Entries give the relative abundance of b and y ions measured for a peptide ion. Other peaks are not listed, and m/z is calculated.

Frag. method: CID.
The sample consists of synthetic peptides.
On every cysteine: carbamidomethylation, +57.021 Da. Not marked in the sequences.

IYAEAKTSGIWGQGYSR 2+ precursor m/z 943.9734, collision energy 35
277.155/2 = b2 | 348.192/4 = b3 | 425.214/3 = y3 | 432.727/2 = b8(2+) | 477.234/4 = b4 | 482.236/11 = y4 | 483.743/4 = y8(2+) | 548.271/11 = b5 | 555.770/1 = y10(2+) | 610.294/5 = y5 |
667.316/42 = y6 | 670.341/11 = y12(2+) | 676.366/9 = b6 | 705.860/28 = y13(2+) | 731.870/3 = b14(2+) | 770.381/11 = y14(2+) | 777.414/20 = b7 | 805.900/37 = y15(2+) | 813.402/2 = b15(2+) | 853.395/65 = y7 |
856.918/2 = b16(2+) | 864.446/16 = b8 | 887.431/15 = y16(2+) | 921.468/14 = b9 | 966.479/10 = y8 | 1023.501/42 = y9 | 1034.552/16 = b10 | 1110.533/64 = y10 | 1211.580/100 = y11 | 1220.631/12 = b11 |
1277.652/3 = b12 | 1339.675/30 = y12 | 1405.711/7 = b13 | 1410.712/20 = y13 | 1462.733/2 = b14 | 1539.755/4 = y14 | 1610.792/4 = y15 | 1625.796/3 = b15 | 1712.828/3 = b16

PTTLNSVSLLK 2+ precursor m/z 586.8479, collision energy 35
199.108/13 = b2 | 260.197/7 = y2 | 300.155/7 = b3 | 373.281/6 = y3 | 413.239/8 = b4 | 460.313/21 = y4 | 527.282/8 = b5 | 538.322/1 = y10(2+) | 559.381/13 = y5 | 614.314/3 = b6 |
646.413/27 = y6 | 713.383/3 = b7 | 760.456/68 = y7 | 800.415/3 = b8 | 873.540/31 = y8 | 913.499/4 = b9 | 974.588/100 = y9 | 1026.583/6 = b10 | 1075.636/24 = y10

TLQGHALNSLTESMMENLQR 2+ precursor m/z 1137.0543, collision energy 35
416.262/11 = y3 | 530.305/44 = y4 | 537.278/11 = b5 | 608.315/39 = b6 | 619.779/6 = y10(2+) | 633.328/11 = b12(2+) | 659.347/39 = y5 | 676.321/6 = y11(2+) | 721.399/44 = b7 | 742.364/11 = b14(2+) |
790.388/39 = y6 | 807.884/6 = b15(2+) | 833.400/50 = y14(2+) | 835.442/44 = b8 | 868.919/11 = y15(2+) | 872.406/17 = b16(2+) | 921.428/33 = y7 | 922.474/39 = b9 | 929.427/17 = b17(2+) | 937.448/33 = y16(2+) |
965.959/33 = y17(2+) | 985.969/17 = b18(2+) | 1008.460/83 = y8 | 1029.988/6 = y18(2+) | 1035.558/28 = b10 | 1049.998/11 = b19(2+) | 1086.530/22 = y19(2+) | 1238.550/100 = y10 | 1265.648/22 = b12 | 1351.634/33 = y11 |
1352.680/44 = b13 | 1438.667/61 = y12 | 1483.721/17 = b14 | 1552.709/89 = y13 | 1614.761/17 = b15 | 1665.793/72 = y14 | 1736.831/61 = y15 | 1743.804/22 = b16 | 1873.890/6 = y16 | 1930.911/11 = y17 |
1970.931/11 = b18

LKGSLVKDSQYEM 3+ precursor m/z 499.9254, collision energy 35
150.058/6 = y1 | 279.101/4 = y2 | 299.700/1 = b6(2+) | 363.747/4 = b7(2+) | 442.164/5 = y3 | 450.692/21 = y7(2+) | 464.777/1 = b9(2+) | 528.806/16 = b10(2+) | 598.392/4 = b6 | 610.338/25 = b11(2+) |
674.859/100 = b12(2+) | 772.282/2 = y6

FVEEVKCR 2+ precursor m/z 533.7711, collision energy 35
175.119/4 = y1 | 247.144/21 = b2 | 281.660/3 = y4(2+) | 335.150/20 = y2 | 346.181/1 = y5(2+) | 376.187/9 = b3 | 410.703/54 = y6(2+) | 446.715/2 = b7(2+) | 460.237/33 = y7(2+) | 463.245/38 = y3 |
505.229/18 = b4 | 562.313/34 = y4 | 604.298/6 = b5 | 691.356/39 = y5 | 732.393/1 = b6 | 820.398/100 = y6 | 892.423/4 = b7 | 919.467/3 = y7

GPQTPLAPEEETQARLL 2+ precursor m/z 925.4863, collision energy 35
283.140/1 = b3 | 384.188/6 = b4 | 401.287/2 = y3 | 472.324/3 = y4 | 593.309/4 = y10(2+) | 594.325/4 = b6 | 600.383/3 = y5 | 628.828/3 = y11(2+) | 665.362/17 = b7 | 701.430/6 = y6 |
733.896/15 = y13(2+) | 762.414/1 = b8 | 784.420/9 = y14(2+) | 803.397/7 = b15(2+) | 830.473/8 = y7 | 848.449/4 = y15(2+) | 859.939/14 = b16(2+) | 891.457/2 = b9 | 896.976/5 = y16(2+) | 959.516/4 = y8 |
1020.500/3 = b10 | 1088.558/2 = y9 | 1149.542/4 = b11 | 1185.611/100 = y10 | 1250.590/2 = b12 | 1256.648/20 = y11 | 1369.732/4 = y12 | 1378.649/2 = b13 | 1449.686/2 = b14 | 1466.785/55 = y13 |
1567.833/6 = y14

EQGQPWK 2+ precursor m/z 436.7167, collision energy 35
147.113/3 = y1 | 258.108/1 = b2 | 315.130/2 = b3 | 333.192/1 = y2 | 430.245/100 = y3 | 558.303/2 = y4 | 615.325/10 = y5

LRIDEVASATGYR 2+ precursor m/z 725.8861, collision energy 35
270.192/10 = b2 | 338.182/3 = y2 | 383.277/4 = b3 | 395.204/7 = y3 | 399.229/1 = b7(2+) | 412.717/2 = y8(2+) | 442.745/1 = b8(2+) | 478.264/1 = b9(2+) | 496.251/8 = y4 | 498.303/100 = b4 |
528.788/1 = b10(2+) | 534.751/6 = y10(2+) | 557.299/2 = b11(2+) | 567.289/8 = y5 | 591.293/3 = y11(2+) | 627.346/47 = b5 | 638.830/3 = b12(2+) | 654.321/27 = y6 | 669.344/11 = y12(2+) | 797.452/15 = b7 |
824.426/39 = y8 | 884.484/7 = b8 | 953.469/95 = y9 | 955.521/22 = b9 | 1056.568/7 = b10 | 1068.496/19 = y10 | 1113.590/12 = b11 | 1181.580/35 = y11 | 1276.653/17 = b12

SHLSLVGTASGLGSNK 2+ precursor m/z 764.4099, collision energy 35
225.098/9 = b2 | 261.156/3 = y2 | 338.182/18 = b3 | 348.188/5 = y3 | 398.222/2 = b8(2+) | 405.209/14 = y4 | 425.214/11 = b4 | 446.230/5 = y10(2+) | 477.256/8 = b10(2+) | 495.764/6 = y11(2+) |
505.767/6 = b11(2+) | 518.293/11 = y5 | 538.298/15 = b5 | 552.306/2 = y12(2+) | 562.309/2 = b12(2+) | 575.315/17 = y6 | 590.820/3 = b13(2+) | 595.822/6 = y13(2+) | 634.336/15 = b14(2+) | 637.367/61 = b6 |
652.364/3 = y14(2+) | 662.347/21 = y7 | 691.357/11 = b15(2+) | 694.388/18 = b7 | 720.894/14 = y15(2+) | 733.384/55 = y8 | 795.436/9 = b8 | 834.432/18 = y9 | 866.473/15 = b9 | 891.453/100 = y10 |
953.505/17 = b10 | 990.521/52 = y11 | 1010.527/5 = b11 | 1103.605/23 = y12 | 1123.611/30 = b12 | 1180.632/9 = b13 | 1190.638/32 = y13 | 1267.664/5 = b14 | 1303.722/30 = y14 | 1381.707/8 = b15

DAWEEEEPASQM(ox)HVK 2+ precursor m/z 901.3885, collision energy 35
373.151/5 = b3 | 383.240/3 = y3 | 457.232/3 = y8(2+) | 502.193/8 = b4 | 530.276/5 = y4 | 586.274/3 = y10(2+) | 631.236/9 = b5 | 650.796/4 = y11(2+) | 658.334/6 = y5 | 715.317/8 = y12(2+) |
745.366/17 = y6 | 760.278/15 = b6 | 808.357/21 = y13(2+) | 816.403/5 = y7 | 828.336/1 = b14(2+) | 843.875/21 = y14(2+) | 889.321/11 = b7 | 913.456/100 = y8 | 1042.499/29 = y9 | 1057.411/5 = b9 |
1144.443/3 = b10 | 1171.541/20 = y10 | 1272.501/2 = b11 | 1300.584/16 = y11 | 1419.537/2 = b12 | 1429.626/6 = y12 | 1556.596/3 = b13 | 1655.664/5 = b14

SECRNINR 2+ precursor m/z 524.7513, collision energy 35
175.119/7 = y1 | 217.082/2 = b2 | 258.648/2 = y4(2+) | 289.162/4 = y2 | 336.699/2 = y5(2+) | 377.113/2 = b3 | 402.246/5 = y3 | 416.714/100 = y6(2+) | 437.695/3 = b7(2+) | 481.235/6 = y7(2+) |
516.289/76 = y4 | 533.214/2 = b4 | 647.257/5 = b5 | 672.390/2 = y5 | 760.341/6 = b6 | 874.384/16 = b7